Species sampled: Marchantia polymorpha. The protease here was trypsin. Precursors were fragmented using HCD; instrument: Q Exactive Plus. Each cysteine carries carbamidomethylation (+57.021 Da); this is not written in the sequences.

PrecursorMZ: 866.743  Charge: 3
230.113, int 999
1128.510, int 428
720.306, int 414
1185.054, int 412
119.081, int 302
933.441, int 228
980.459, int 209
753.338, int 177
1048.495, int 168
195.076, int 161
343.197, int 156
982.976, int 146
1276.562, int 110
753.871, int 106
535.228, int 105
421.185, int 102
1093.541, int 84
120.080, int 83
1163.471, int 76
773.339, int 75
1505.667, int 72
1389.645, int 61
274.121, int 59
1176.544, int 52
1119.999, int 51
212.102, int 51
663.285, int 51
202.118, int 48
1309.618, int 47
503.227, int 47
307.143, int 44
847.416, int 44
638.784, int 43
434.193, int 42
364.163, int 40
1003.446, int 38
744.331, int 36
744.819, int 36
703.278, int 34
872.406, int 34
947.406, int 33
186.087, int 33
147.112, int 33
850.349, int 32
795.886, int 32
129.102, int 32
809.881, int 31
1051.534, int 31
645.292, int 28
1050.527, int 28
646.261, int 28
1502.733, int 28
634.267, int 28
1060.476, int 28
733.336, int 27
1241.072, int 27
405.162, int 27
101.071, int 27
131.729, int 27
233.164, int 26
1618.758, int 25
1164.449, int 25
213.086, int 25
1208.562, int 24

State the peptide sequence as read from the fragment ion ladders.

Precursor m/z 866.743 at 3+ works out to 2597.207 Da neutral mass.

From a start of water plus a proton (19.018), the y ions read from the C-terminal end:
y1 147.112: +128.094 = K
y2 307.143: +160.031 = C(+57.02)
y3 364.163: +57.020 = G
y4 421.185: +57.022 = G
y5 535.228: +114.043 = N
y6 663.285: +128.057 = Q
y7 720.306: +57.021 = G
y9 980.459: +260.153 = a gap, perhaps F + L/I
y10 1093.541: +113.082 = L/I
y11 1208.562: +115.021 = D
y12 1309.618: +101.056 = T
Spacing between the final y ion and MH+: 1288.60 = a gap that this step does not resolve

b ladder, starting at 1.007 for a proton, read from the N-terminus:
b2 230.113: +229.106 = a gap, perhaps Q + T
b3 343.197: +113.084 = L/I
b4 503.227: +160.030 = C(+57.02)
b5 634.267: +131.040 = M
b6 733.336: +99.069 = V
b? 1505.667: +772.331 = a gap that this step does not resolve
b? 1618.758: +113.091 = L/I

Across the two ladders, b 733.336 to the complement of y 1309.618: 556.27 = a gap that this step does not resolve

Result: (229.106 Da)LCMV(556.27 Da)TDL(260.153 Da)GQNGGCK, incomplete where a mass is shown. Each L may be isoleucine.

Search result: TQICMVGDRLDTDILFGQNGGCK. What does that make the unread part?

TQ accounts for the 229.106 gap (calc. 229.106).
GDRLD accounts for the 556.27 gap (calc. 556.261).
LF accounts for the 260.153 gap (calc. 260.152).
Whole peptide: calculated 2597.204 Da, measured 2597.207.

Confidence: very strong
Fragment ions: 101.07: Imm-Q; 120.08: Imm-F; 129.10: y1-H2O; 147.11: y1; 186.09: internal-GQ; 202.12: a2; 212.10: b2-H2O; 213.09: b2-NH3; 230.11: b2; 274.12: internal-IC; 307.14: y2; 343.20: b3; 364.16: y3; 405.16: internal-ICM; 421.19: y4; 434.19: y8 2+; 503.23: b4; 535.23: y5; 634.27: b5; 646.26: y6-NH3; 663.29: y6; 703.28: y7-NH3; 720.31: y7; 733.34: b6; 744.33: b13-H2O 2+; 744.82: b13-NH3 2+; 753.34: b13 2+; 809.88: b14 2+; 847.42: y15 2+; 850.35: y8-NH3; 933.44: y17 2+; 980.46: y9; 982.98: y18 2+; 1048.50: y19 2+; 1093.54: y10; 1120.00: y20-NH3 2+; 1128.51: y20 2+; 1176.54: y21-NH3 2+; 1185.05: y21 2+; 1208.56: y11; 1309.62: y12; 1505.67: b13; 1618.76: b14